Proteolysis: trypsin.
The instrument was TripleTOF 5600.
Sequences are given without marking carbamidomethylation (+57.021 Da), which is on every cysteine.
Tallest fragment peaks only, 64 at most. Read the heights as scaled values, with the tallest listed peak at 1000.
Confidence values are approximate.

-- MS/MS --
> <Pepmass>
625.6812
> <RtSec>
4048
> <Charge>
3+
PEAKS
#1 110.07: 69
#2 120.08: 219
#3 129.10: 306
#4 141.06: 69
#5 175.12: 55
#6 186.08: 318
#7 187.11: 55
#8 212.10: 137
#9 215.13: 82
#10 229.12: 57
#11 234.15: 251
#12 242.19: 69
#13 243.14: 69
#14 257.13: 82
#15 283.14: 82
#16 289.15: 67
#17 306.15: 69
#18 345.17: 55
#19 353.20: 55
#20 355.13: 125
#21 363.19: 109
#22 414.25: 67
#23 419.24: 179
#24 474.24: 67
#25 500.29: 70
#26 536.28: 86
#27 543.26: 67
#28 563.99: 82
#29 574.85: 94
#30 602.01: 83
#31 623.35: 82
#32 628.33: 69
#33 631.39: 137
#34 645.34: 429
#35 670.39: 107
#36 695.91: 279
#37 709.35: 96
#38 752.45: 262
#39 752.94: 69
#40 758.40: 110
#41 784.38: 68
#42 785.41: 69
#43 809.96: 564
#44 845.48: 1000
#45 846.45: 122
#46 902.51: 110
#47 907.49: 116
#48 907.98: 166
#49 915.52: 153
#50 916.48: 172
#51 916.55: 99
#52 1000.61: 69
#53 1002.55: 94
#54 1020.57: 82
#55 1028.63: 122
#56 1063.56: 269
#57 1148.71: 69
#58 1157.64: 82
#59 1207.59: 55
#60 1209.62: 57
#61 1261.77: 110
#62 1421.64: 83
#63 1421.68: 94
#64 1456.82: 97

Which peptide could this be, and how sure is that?
ANADLELKIRQFLESK [secure]

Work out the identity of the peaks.
120.08 is immonium F; 129.10 is y1-H2O; 186.08 is b2; 234.15 is y2; 242.19 is int(LK); 243.14 is int(LE); 257.13 is b3; 355.13 is b4-NH3; 363.19 is y3; 574.85 is y9(2+); 623.35 is y5; 631.39 is y10(2+); 695.91 is y11(2+); 709.35 is b7-H2O; 752.45 is y12(2+); 809.96 is y13(2+); 845.48 is y14(2+); 902.51 is y15(2+); 907.49 is y7; 1020.57 is y8; 1261.77 is y10

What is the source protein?
Keratin 91 (LOC109112079, A0A8C1M4Z8), residues 132 to 147 (shared; other genes: 14).

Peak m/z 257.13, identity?
At m/z 257.13: b3, corresponding to the first 3 residues (ANA), charge 1+.